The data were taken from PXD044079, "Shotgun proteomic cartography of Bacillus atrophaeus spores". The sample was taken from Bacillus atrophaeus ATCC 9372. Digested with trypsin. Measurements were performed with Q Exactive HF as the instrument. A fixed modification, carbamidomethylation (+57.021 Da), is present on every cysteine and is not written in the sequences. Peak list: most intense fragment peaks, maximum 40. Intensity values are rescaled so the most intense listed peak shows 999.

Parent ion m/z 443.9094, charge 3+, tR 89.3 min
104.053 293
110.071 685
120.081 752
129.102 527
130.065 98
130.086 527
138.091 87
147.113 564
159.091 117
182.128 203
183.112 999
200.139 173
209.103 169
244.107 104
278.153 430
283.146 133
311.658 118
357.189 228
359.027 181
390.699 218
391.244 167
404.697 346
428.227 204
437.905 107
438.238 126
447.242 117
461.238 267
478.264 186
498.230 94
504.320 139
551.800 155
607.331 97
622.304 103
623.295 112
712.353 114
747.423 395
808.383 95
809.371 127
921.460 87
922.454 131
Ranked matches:
1. QVFAHGWLLMK [near certain]
Mods: none | Formula: C64H96N16O13S | Theoretical neutral mass: 1328.7063 Da | Mass error: +0.0 ppm | Matched intensity: 77% | Bond coverage: 7 of 10 | From protein: Methionine--tRNA ligase (metG, A0ABM5M3D2) | Protein positions: 298-308 | Organism: Bacillus atrophaeus
Assignments:
mz,ion
104.05,immonium M
110.07,immonium H
120.08,immonium F
129.10,y1-H2O
130.09,y1-NH3
147.11,y1
159.09,immonium W
200.14,a2
209.10,internal AH
244.11,internal GW
278.15,y2
283.15,b5-H2O^2
311.66,b6-H2O^2
357.19,b3-H2O
391.24,y3
404.70,b7-H2O^2
428.23,b4-H2O
437.91,p-H2O^3
438.24,p-NH3^3
461.24,b8-H2O^2
478.26,y8^2
504.32,y4
551.80,y9^2
622.30,b6-H2O
623.30,b6-NH3
747.42,y6
808.38,b7-H2O
809.37,b7-NH3
921.46,b8-H2O
922.45,b8-NH3